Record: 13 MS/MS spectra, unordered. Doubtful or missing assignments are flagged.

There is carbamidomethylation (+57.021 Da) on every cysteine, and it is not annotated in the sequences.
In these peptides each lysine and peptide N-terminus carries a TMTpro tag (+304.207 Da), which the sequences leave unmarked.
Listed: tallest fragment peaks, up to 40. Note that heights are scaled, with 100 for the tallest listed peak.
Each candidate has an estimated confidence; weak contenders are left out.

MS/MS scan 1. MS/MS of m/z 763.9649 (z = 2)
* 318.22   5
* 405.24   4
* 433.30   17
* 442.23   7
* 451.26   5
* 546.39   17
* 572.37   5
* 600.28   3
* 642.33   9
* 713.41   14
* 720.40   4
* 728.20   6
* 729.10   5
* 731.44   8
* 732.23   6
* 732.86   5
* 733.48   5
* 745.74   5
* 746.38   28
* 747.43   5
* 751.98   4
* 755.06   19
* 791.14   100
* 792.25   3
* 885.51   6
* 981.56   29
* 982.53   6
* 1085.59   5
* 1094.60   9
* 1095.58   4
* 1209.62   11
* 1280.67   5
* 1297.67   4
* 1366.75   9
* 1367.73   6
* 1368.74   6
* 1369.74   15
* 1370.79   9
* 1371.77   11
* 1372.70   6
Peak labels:
405.24 → a1
433.30 → b1
442.23 → y4
546.39 → b2
642.33 → y6
755.06 → p-H2O(2+)
885.51 → b5
981.56 → y9
982.53 → y9 iso1
1085.59 → b7
1094.60 → y10
1095.58 → y10 iso1
Candidate: QIPIESIPGIR (fairly confident)
Modified residues: only the fixed ones | Theoretical neutral mass: 1525.9153 Da | Protein match: Histone acetyltransferase KAT2B (KAT2B, Q92831) | Order not shown by the fragments: P3-E5, S6-I7, P8-R11

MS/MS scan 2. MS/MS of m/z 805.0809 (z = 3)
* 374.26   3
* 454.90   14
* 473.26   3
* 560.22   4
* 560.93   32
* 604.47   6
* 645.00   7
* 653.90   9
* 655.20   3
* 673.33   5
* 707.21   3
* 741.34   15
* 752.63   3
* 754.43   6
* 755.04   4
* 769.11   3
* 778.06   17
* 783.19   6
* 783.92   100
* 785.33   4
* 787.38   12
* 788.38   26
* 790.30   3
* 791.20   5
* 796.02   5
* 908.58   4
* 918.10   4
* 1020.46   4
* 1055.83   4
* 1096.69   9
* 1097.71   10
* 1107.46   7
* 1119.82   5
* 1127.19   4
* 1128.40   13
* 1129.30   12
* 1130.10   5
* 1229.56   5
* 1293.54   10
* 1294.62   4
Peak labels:
454.90 → b3(2+)
560.93 → b5(2+)
653.90 → b7(2+)
754.43 → b9(2+)
787.38 → y6-H2O
788.38 → y6-NH3
796.02 → b10-H2O(2+)
908.58 → b3
918.10 → b12(2+)
1020.46 → y8
1107.46 → y9
1293.54 → y11
1294.62 → y11 iso1
Candidate: KGNPDSVSNTPEM[Oxidation]EQR (confident)
Modified residues: oxidation on M13 | Theoretical neutral mass: 2412.2200 Da | Protein match: Nuclear valosin-containing protein-like (NVL, O15381) | Order not shown by the fragments: K1-N3, P4-D5, S6-V7, T10-E12, M13-R16

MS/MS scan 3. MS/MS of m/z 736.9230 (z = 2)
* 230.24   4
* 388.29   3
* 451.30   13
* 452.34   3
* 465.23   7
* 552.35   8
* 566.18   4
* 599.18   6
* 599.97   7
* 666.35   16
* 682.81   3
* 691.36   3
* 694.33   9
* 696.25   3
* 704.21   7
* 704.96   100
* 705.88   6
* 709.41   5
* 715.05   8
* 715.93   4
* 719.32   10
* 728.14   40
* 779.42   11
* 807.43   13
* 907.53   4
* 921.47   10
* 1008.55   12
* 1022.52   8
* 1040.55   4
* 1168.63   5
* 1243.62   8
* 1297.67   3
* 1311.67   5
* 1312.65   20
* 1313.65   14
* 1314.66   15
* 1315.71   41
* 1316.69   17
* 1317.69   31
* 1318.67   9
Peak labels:
451.30 → y1
452.34 → y1 iso1
465.23 → b1
552.35 → y2
566.18 → b2
666.35 → y3 or a3
694.33 → b3
728.14 → p-H2O(2+)
779.42 → y4
807.43 → b4
907.53 → y5
921.47 → b5
1008.55 → y6
1022.52 → b6
Candidate: CTQLNTK (confident)
Modified residues: only the fixed ones | Theoretical neutral mass: 1471.8314 Da | Protein match: BRCA1-associated protein (BRAP, Q7Z569) | Order not shown by the fragments: none

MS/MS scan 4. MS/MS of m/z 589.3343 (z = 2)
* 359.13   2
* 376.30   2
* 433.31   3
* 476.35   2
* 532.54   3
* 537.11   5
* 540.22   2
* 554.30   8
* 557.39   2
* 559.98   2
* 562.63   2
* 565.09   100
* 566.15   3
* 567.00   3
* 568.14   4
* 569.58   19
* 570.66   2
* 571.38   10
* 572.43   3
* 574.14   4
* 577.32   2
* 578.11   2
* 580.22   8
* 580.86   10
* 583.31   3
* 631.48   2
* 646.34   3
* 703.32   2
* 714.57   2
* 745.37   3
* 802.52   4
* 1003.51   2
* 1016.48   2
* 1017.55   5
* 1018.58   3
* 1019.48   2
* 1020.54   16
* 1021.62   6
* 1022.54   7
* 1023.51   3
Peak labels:
359.13 → y3-NH3
376.30 → y3
433.31 → b1
580.22 → p-H2O(2+)
646.34 → b3
703.32 → b4
745.37 → y7
802.52 → b5
1003.51 → b7
Candidate: QNVGVSNR (fairly confident)
Modified residues: only the fixed ones | Theoretical neutral mass: 1176.6536 Da | Protein match: Coiled-coil domain-containing protein 174 (CCDC174, Q6PII3) | Order not shown by the fragments: N2-V3, S6-N7

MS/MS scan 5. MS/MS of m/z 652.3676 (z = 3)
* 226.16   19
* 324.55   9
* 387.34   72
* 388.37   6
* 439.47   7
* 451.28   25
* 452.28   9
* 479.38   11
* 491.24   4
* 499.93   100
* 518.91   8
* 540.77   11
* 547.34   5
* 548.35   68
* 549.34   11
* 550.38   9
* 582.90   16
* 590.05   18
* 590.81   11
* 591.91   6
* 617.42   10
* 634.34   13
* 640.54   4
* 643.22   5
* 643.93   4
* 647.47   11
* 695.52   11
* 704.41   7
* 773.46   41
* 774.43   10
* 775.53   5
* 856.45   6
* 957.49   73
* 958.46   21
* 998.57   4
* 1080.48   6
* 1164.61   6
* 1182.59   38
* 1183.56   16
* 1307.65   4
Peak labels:
226.16 → y1(2+)
387.34 → y4(2+)
451.28 → y1
452.28 → y1 iso1
479.38 → b6(2+)
499.93 → y6(2+)
518.91 → b7-H2O(2+)
548.35 → y2
549.34 → y2 iso1
582.90 → b8-H2O(2+)
640.54 → b9(2+)
695.52 → b10-H2O(2+)
704.41 → b10(2+)
773.46 → y4
774.43 → y4 iso1
856.45 → b5
957.49 → b6
958.46 → b6 iso1
998.57 → y6
1164.61 → b8-H2O
1182.59 → b8
1183.56 → b8 iso1
Candidate: AYGPYTPQPQPK (fairly confident)
Modified residues: only the fixed ones | Theoretical neutral mass: 1954.0809 Da | Protein match: Forkhead box protein C1 (FOXC1, Q12948) | Order not shown by the fragments: A1-Y5, P7-Q8

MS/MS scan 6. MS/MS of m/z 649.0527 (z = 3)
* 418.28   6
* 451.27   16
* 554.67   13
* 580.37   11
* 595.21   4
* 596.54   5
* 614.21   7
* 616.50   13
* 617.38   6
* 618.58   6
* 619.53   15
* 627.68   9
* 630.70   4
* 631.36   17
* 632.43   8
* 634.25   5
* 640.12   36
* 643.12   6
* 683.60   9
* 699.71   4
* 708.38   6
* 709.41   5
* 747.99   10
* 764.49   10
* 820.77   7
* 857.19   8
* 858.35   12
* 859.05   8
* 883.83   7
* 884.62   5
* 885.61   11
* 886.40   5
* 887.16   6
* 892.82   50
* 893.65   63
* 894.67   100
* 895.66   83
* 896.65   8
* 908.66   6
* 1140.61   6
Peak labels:
418.28 → b1
451.27 → y1
554.67 → b4(2+)
580.37 → y2
619.53 → b5(2+)
643.12 → p-H2O(3+)
683.60 → b6(2+)
708.38 → y3
747.99 → b7(2+)
764.49 → y7(2+)
Candidate: IEKEEQEK (leaning); or ELEKEQEK (doubtful)
Another sequence also explains some of the peaks.

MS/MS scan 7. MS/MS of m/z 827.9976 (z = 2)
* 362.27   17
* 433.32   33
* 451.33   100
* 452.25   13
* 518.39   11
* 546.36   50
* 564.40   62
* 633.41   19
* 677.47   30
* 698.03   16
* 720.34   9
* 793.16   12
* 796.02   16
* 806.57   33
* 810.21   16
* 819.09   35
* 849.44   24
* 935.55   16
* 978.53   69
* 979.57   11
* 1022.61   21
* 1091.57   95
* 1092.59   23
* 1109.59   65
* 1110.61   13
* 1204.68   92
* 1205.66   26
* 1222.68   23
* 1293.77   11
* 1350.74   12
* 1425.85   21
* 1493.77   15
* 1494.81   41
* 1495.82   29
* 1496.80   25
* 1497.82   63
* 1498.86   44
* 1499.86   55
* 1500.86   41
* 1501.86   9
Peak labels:
362.27 → b1
433.32 → b2
451.33 → y1
452.25 → y1 iso1
518.39 → a3
546.36 → b3
564.40 → y2
633.41 → b4
677.47 → y3
720.34 → b5
806.57 → y4
819.09 → p-H2O(2+)
849.44 → b6
935.55 → y5
978.53 → b7
979.57 → b7 iso1
1022.61 → y6
1091.57 → b8
1109.59 → y7
1110.61 → y7 iso1
1204.68 → b9
1222.68 → y8
1293.77 → y9
Candidate: GAISSEEIIK (confident)
Modified residues: only the fixed ones | Theoretical neutral mass: 1653.9798 Da | Protein match: Mediator of RNA polymerase II transcription subunit 4 (MED4, Q9NPJ6) | Order not shown by the fragments: none

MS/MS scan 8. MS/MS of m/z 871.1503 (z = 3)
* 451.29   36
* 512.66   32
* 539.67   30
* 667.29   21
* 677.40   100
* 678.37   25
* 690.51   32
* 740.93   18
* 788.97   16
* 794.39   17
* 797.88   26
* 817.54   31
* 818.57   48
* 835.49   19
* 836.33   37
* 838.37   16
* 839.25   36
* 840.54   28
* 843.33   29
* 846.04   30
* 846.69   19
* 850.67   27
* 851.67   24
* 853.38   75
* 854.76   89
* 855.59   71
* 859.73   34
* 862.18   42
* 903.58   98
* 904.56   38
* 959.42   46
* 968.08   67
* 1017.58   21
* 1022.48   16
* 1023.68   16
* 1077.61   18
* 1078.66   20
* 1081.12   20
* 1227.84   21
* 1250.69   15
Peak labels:
451.29 → y1
512.66 → b4(2+)
677.40 → y3
678.37 → y3 iso1
690.51 → b7(2+)
740.93 → b8(2+)
788.97 → b9-H2O(2+)
794.39 → y11(2+) or b2
797.88 → b9(2+)
854.76 → b10(2+)
903.58 → y5 or b11(2+)
968.08 → b12(2+)
1017.58 → y6
1081.12 → b14(2+)
1250.69 → b6
Candidate: KGDDLLETNNPEPEK (confident)
Modified residues: only the fixed ones | Theoretical neutral mass: 2610.4322 Da | Protein match: Trimethylguanosine synthase (TGS1, Q96RS0) | Order not shown by the fragments: K1-D4, P11-E12, P13-E14

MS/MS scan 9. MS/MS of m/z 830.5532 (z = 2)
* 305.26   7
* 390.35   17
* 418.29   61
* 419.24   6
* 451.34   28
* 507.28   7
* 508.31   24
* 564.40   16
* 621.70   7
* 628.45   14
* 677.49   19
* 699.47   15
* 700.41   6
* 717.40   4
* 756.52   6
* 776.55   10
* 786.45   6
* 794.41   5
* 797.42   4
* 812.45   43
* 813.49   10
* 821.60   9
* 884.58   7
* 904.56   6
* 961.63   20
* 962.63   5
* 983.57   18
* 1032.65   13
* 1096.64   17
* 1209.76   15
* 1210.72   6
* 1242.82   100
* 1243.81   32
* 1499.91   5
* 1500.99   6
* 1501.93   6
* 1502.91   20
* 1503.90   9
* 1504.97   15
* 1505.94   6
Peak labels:
390.35 → a1
418.29 → b1
419.24 → b1 iso1
451.34 → y1
564.40 → y2
628.45 → b3
677.49 → y3
699.47 → b4
700.41 → b4 iso1
756.52 → b5
776.55 → y4
821.60 → p-H2O(2+)
884.58 → b6
904.56 → y5
961.63 → y6
962.63 → y6 iso1
983.57 → b7
1032.65 → y7
1096.64 → b8
1209.76 → b9
1210.72 → b9 iso1
1242.82 → y9
1243.81 → y9 iso1
Candidate: LPLAGQVLLK (confident)
Modified residues: only the fixed ones | Theoretical neutral mass: 1659.0944 Da | Protein match: Insulin-like growth factor 2 mRNA-binding protein 2 (IGF2BP2, Q9Y6M1) | Order not shown by the fragments: P2-L3

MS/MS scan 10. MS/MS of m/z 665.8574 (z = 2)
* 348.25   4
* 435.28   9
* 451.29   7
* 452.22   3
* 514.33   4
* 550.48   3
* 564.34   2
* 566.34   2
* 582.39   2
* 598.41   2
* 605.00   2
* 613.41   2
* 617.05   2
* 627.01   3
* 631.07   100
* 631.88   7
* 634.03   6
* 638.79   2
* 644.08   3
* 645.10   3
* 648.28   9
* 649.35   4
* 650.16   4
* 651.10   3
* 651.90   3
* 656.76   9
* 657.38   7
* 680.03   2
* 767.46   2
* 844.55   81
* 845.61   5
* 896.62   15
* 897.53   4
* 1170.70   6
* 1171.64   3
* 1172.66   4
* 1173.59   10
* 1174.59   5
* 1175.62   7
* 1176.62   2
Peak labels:
435.28 → y3
550.48 → y4
656.76 → p-H2O(2+)
896.62 → b5
897.53 → b5 iso1
Candidate: NSQFDFLR (fairly confident)
Modified residues: only the fixed ones | Theoretical neutral mass: 1329.7002 Da | Protein match: Splicing factor, suppressor of white-apricot homolog (SFSWAP, Q12872) | Order not shown by the fragments: N1-F4, F6-R8

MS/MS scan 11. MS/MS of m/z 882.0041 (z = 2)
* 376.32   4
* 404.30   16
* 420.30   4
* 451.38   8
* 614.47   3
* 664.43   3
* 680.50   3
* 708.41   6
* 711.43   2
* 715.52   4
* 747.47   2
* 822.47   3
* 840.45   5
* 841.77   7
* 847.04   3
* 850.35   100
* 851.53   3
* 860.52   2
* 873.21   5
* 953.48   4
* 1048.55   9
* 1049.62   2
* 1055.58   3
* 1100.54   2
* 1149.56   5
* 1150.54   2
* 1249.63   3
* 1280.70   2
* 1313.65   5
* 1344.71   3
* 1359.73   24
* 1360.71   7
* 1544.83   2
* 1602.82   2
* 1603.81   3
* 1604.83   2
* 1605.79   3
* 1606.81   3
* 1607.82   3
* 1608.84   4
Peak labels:
376.32 → a1
404.30 → b1
451.38 → y1
614.47 → b3
680.50 → y9(2+)
708.41 → y3
715.52 → b4
822.47 → y4
873.21 → p-H2O(2+)
1048.55 → y6
1049.62 → y6 iso1
1055.58 → b7
1149.56 → y7
1150.54 → y7 iso1
1359.73 → y9
1360.71 → y9 iso1
Candidate: VPITPENPCK (confident)
Modified residues: only the fixed ones | Theoretical neutral mass: 1761.9944 Da | Protein match: ORC ubiquitin ligase 1 (OBI1, Q5W0B1) | Order not shown by the fragments: P2-I3, P5-E6, P8-C9

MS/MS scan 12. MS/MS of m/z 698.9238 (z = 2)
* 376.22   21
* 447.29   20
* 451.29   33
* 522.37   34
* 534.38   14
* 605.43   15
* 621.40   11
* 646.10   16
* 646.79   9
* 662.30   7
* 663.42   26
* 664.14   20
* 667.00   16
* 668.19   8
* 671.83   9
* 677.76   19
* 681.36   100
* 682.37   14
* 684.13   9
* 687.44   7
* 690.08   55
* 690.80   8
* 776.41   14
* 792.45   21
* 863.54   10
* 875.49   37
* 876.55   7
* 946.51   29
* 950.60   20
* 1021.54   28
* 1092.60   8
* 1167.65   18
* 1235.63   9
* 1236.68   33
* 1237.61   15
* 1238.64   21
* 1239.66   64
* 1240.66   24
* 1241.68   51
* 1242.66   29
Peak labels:
376.22 → b1
447.29 → b2
451.29 → y1
522.37 → y2
534.38 → b3
605.43 → b4
621.40 → y3
662.30 → b5
690.08 → p-H2O(2+)
776.41 → b6
792.45 → y5
863.54 → y6
875.49 → b7
876.55 → b7 iso1
946.51 → b8
950.60 → y7
1021.54 → y8
Candidate: AASAGNVAK (confident)
Modified residues: only the fixed ones | Theoretical neutral mass: 1395.8331 Da | Protein match: Ankyrin repeat domain-containing protein 26 (ANKRD26, Q9UPS8) | Order not shown by the fragments: none

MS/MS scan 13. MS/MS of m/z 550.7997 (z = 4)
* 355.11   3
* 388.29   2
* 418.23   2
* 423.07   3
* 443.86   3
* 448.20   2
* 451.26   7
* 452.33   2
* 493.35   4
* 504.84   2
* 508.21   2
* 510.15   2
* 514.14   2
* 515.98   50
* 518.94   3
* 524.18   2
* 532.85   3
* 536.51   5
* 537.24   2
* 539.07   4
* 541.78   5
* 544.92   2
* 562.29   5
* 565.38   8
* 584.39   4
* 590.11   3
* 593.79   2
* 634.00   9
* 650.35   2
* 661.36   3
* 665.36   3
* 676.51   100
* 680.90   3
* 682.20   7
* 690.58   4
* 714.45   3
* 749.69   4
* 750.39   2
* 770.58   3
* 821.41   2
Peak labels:
562.29 → b2
634.00 → y8(2+)
661.36 → b3
770.58 → y10(2+)
821.41 → b4
Candidate: QEVCIHDLQAHNK (confident)
Modified residues: only the fixed ones | Theoretical neutral mass: 2199.1716 Da | Protein match: F-box-like/WD repeat-containing protein TBL1X (TBL1X, O60907) | Order not shown by the fragments: Q1-E2, H6-K13

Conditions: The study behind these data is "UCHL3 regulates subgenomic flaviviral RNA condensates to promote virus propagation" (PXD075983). The sample was obtained from Homo sapiens. The study asks which host proteins associate with Zika virus subgenomic flaviviral RNA (sfRNA) during infection. HEK293 cells expressing a BoxB-tagged sfRNA or a control RNA motif together with the BASU biotin ligase were infected with Zika virus or mock-infected, and biotinylated proteins were captured on streptavidin and quantified by isobaric-labelled LC-MS/MS. Sample details: strain: HEK293; material: streptavidin pulldown of cell lysate; extract: biotinylated proteins (BASU proximity labelling, streptavidin enrichment); mixed conditions: ZIKV sfRNA-BoxB or control RNA motif, Zika virus or mock infection. Protease: trypsin. The spectra come from Q Exactive HF, and fragmentation was by CID. Fragment tolerance: 0.5 m/z.